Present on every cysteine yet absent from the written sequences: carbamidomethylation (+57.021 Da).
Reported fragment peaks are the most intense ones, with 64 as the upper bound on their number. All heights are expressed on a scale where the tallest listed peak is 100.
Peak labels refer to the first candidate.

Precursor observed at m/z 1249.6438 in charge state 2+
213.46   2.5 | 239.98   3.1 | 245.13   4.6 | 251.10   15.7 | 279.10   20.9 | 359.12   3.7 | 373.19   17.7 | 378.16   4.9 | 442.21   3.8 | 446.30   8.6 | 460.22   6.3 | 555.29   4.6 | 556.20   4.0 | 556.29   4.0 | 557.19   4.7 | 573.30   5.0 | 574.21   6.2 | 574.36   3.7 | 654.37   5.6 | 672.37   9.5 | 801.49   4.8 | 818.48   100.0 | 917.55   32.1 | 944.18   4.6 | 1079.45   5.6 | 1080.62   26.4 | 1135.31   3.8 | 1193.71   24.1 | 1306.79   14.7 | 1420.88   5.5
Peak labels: 446.30 (y4); 574.36 (y5 +Q); 818.48 (y7 +PF); 917.55 (y8 +V); 1080.62 (y9 +Y); 1193.71 (y10 +L); 1306.79 (y11 +L); 279.10 (b2 +DY); 378.16 (b3 +V); 251.10 (a2); 245.13 (internal PF); 359.12 (internal DDQ); 373.19 (internal PFQ); 460.22 (internal PFQS); 573.30 (internal PFQSI)
Proposed peptide: DYVQSGADDQLLLYVPFQSIVK
ID confidence: highly likely
Modifications: none
Molecular formula: C115H176N26O36
Monoisotopic mass: 2497.2741 Da
Mass error: -0.4 ppm
Matched intensity: 80%
Backbone bonds with an ion: 9 of 21
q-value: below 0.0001
Protein's organism: Gibberella zeae
Precursor neutral mass: 2497.273 Da

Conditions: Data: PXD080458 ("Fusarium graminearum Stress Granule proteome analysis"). Organism of origin: Fusarium graminearum. Enzyme used for proteolysis: trypsin. The data come from Q Exactive.